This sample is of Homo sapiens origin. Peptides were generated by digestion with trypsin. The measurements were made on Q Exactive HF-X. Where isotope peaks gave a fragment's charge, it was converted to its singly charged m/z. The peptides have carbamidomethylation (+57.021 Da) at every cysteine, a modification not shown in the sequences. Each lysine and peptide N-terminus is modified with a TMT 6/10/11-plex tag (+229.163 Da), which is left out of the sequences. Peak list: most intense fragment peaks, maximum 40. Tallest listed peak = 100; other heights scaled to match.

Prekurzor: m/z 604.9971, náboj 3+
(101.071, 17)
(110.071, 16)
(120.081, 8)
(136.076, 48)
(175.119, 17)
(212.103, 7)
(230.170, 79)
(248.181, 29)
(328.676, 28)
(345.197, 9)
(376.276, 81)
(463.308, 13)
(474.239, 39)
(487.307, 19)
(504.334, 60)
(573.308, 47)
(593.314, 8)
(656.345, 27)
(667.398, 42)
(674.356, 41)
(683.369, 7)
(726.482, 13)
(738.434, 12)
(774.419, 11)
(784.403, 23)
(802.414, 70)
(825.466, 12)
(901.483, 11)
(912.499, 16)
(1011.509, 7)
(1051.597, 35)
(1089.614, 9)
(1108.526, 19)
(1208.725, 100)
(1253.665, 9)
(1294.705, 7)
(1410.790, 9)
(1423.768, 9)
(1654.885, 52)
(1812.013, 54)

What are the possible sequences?
EDVTQVSSAYQK
Probability: 99%

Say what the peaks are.
- 101.071: Q immonium
- 136.076: Y immonium
- 230.170: tag ion
- 376.276: y_1+
- 474.239: b_2+
- 487.307: y_2-NH3+
- 504.334: y_2+
- 573.308: b_3+
- 656.345: b_4-H2O+
- 667.398: y_3+
- 674.356: b_4+
- 738.434: y_4+
- 774.419: a_5+
- 784.403: b_5-H2O+
- 802.414: b_5+
- 825.466: y_5+
- 901.483: b_6+
- 912.499: y_6+

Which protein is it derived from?
Src substrate cortactin (CTTN, Q14247), residues 325 to 336.

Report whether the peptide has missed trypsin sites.
No.

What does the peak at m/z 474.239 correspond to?
It is b_2+ at m/z 474.239: the first 2 residues (ED), charge 1+.

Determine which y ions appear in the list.
y1, y2, y3, y4, y5 and y6.